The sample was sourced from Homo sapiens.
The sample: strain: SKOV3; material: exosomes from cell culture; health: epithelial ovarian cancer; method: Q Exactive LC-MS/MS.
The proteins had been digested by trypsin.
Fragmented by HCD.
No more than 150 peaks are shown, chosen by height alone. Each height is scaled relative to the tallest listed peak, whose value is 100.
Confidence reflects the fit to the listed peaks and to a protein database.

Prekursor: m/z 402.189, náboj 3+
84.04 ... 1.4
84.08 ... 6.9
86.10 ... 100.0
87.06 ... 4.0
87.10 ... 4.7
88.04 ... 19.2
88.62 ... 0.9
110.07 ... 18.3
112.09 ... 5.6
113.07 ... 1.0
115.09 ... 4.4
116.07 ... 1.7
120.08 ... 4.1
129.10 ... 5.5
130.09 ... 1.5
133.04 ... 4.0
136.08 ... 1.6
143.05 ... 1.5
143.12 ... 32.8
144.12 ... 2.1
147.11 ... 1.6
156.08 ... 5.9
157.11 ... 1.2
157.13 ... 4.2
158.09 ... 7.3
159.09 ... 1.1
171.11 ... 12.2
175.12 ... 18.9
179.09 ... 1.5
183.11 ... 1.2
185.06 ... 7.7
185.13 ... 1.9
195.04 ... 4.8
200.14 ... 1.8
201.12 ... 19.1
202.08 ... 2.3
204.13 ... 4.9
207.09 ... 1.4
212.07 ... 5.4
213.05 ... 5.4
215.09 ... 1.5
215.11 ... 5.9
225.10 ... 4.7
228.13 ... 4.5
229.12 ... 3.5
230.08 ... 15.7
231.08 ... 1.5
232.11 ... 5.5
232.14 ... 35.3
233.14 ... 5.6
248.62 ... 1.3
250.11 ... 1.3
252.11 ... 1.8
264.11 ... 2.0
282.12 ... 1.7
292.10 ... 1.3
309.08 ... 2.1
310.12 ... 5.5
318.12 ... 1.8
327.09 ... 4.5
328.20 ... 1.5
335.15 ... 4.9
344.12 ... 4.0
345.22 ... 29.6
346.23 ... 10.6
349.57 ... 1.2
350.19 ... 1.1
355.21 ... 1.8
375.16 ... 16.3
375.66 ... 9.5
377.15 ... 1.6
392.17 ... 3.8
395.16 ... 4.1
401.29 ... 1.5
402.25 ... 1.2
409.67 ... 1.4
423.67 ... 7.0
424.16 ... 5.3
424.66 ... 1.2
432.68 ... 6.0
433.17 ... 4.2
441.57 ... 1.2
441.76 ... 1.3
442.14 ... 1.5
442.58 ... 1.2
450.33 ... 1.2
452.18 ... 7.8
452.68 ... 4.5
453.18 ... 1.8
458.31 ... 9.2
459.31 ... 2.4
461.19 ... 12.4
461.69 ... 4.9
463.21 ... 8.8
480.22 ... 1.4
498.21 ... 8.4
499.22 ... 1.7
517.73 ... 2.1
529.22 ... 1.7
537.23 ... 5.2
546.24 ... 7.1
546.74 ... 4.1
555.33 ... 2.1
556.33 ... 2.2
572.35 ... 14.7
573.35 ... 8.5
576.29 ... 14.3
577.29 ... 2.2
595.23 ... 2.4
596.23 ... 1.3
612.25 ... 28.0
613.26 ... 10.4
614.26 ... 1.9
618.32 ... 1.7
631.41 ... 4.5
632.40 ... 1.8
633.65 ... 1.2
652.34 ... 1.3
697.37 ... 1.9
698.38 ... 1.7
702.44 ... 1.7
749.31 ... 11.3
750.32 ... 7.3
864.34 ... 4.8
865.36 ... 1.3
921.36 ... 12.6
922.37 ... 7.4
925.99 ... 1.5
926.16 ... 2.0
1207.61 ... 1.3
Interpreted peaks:
  175.12 y1 +R
  335.15 y2 +C[Carbamidomethyl]
  498.21 y3 +Y
  612.25 y4 +N
  749.31 y5 +H
  375.16 y5 2+
  864.34 y6 +N[Deamidated]
  432.68 y6 2+
  921.36 y7 +G
  461.19 y7 2+
  517.73 y8 2+ +L
  546.24 y9 2+ +G
  171.11 b2 +LG
  157.11 y1-H2O
  158.09 y1-NH3
  318.12 y2-NH3
  595.23 y4-NH3
  424.16 y6-NH3 2+
  143.12 a2
  228.13 internal GLG
  310.12 internal GN[Deamidated]H
  86.10 imm(L/I)
  87.06 imm(N)
  110.07 imm(H)
  112.09 imm(R-NH3)
  133.04 imm(C(cam))
  136.08 imm(Y)
  87.10 imm(L/I) iso1
  144.12 a2 iso1
  424.66 y6-NH3 2+ iso1
  433.17 y6 2+ iso1
  461.69 y7 2+ iso1
  499.22 y3 iso1
  546.74 y9 2+ iso1
  596.23 y4-NH3 iso1
  613.26 y4 iso1
  614.26 y4 iso2
  750.32 y5 iso1
  922.37 y7 iso1
Rank 1: LGLGN[Deamidated]HNYC[Carbamidomethyl]R (prob. 99%)
PTMs: deamidation on N5 and carbamidomethylation on C9; Cleavages seen: 9 of 9; Taxon: Homo sapiens; Measured neutral mass: 1203.545 Da